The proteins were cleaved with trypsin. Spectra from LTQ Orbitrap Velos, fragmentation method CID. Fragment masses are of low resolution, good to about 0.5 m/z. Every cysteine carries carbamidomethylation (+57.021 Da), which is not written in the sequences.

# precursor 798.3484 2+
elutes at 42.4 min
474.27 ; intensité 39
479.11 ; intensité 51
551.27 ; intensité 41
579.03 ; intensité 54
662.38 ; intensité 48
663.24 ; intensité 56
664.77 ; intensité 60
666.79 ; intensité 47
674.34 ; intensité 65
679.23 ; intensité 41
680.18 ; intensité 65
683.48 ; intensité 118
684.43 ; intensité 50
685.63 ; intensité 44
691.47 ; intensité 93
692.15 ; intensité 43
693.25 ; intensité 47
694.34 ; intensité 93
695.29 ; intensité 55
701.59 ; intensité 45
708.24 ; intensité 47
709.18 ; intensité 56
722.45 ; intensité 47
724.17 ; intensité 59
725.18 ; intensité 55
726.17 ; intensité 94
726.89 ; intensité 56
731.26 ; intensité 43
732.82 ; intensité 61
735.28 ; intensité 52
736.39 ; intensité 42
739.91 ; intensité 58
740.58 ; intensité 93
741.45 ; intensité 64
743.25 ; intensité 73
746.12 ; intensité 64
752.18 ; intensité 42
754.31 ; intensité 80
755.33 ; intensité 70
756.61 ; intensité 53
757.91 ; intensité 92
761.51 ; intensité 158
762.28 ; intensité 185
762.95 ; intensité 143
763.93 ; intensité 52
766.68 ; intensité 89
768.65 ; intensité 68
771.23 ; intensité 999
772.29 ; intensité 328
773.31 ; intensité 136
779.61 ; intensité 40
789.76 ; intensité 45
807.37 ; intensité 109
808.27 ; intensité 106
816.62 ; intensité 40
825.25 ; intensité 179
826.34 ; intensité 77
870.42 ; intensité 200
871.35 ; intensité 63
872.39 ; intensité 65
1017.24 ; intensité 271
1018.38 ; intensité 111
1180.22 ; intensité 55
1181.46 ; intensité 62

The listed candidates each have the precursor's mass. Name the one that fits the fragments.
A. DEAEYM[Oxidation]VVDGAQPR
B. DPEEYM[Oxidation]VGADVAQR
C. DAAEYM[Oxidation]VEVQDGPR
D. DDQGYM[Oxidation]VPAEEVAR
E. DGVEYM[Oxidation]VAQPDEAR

D, sequence DDQGYM[Oxidation]VPAEEVAR. Ion types: b and y; matched: 2 for A, 2 for B, 1 for C, 11 for D and 2 for E.

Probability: 0.99
Fragment ions: 771.23: y_7, 772.29: y_7+i, 870.42: y_8, 825.25: b_7, 683.48: y_12²⁺, 726.17: b_6, 754.31: y_7-NH3, 826.34: b_7+i, 674.34: y_6, 871.35: y_8+i, 709.18: b_6-NH3, 708.24: b_6-H2O, 474.27: y_4